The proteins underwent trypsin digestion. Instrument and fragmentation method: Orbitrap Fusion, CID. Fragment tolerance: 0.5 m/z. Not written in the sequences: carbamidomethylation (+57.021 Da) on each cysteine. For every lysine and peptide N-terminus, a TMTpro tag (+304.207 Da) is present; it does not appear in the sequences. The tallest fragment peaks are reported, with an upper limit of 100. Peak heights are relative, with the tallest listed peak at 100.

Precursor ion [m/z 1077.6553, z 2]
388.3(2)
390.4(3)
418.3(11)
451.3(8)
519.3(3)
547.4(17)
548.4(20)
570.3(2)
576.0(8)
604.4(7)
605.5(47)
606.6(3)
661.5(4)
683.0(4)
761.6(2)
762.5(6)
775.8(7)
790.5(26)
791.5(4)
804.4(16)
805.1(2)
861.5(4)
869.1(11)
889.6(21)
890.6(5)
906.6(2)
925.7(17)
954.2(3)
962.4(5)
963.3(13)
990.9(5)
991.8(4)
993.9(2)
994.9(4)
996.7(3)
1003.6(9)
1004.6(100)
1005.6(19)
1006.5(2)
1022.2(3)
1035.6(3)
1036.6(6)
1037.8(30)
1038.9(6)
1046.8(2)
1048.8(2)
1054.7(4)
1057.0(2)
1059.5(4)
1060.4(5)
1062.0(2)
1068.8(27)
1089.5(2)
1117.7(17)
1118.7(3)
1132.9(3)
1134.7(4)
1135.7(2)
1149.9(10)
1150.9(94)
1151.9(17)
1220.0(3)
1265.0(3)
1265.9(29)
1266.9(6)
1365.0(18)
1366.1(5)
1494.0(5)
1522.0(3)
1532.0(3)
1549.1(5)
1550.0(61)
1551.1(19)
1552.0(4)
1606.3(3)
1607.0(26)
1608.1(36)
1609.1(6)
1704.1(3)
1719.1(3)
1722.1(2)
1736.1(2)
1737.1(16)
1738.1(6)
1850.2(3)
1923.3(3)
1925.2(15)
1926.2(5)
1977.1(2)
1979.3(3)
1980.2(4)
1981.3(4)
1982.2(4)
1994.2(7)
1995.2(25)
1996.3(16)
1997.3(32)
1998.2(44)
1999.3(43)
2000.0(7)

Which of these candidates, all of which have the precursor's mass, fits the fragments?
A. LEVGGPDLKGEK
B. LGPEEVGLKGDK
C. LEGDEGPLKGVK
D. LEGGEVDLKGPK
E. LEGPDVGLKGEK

The answer is D, LEGGEVDLKGPK. Matches among the b and y ions: 8 for A, 6 for B, 11 for C, 25 for D and 11 for E.

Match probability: 99%
Peak identities: 390.4 is a1, 418.3 is b1, 451.3 is y1, 547.4 is b2, 548.4 is y2, 604.4 is b3, 605.5 is y3, 606.6 is y3+i, 661.5 is b4, 683.0 is y7²⁺, 762.5 is a5, 790.5 is b5, 791.5 is b5+i, 804.4 is y10²⁺ or b10²⁺, 869.1 is y11²⁺, 889.6 is b6, 890.6 is b6+i, 1004.6 is b7, 1005.6 is b7+i, 1037.8 is y4, 1038.9 is y4+i, 1068.8 is parent-H2O²⁺, 1117.7 is b8, 1118.7 is b8+i, 1132.9 is y5-H2O, 1150.9 is y5, 1151.9 is y5+i, 1265.9 is y6, 1266.9 is y6+i, 1365.0 is y7, 1366.1 is y7+i, 1494.0 is y8, 1522.0 is a9, 1532.0 is b9-H2O, 1550.0 is b9, 1551.1 is y9, 1552.0 is y9+i, 1607.0 is b10, 1608.1 is y10, 1609.1 is y10+i, 1704.1 is b11, 1719.1 is y11-H2O, 1737.1 is y11, 1738.1 is y11+i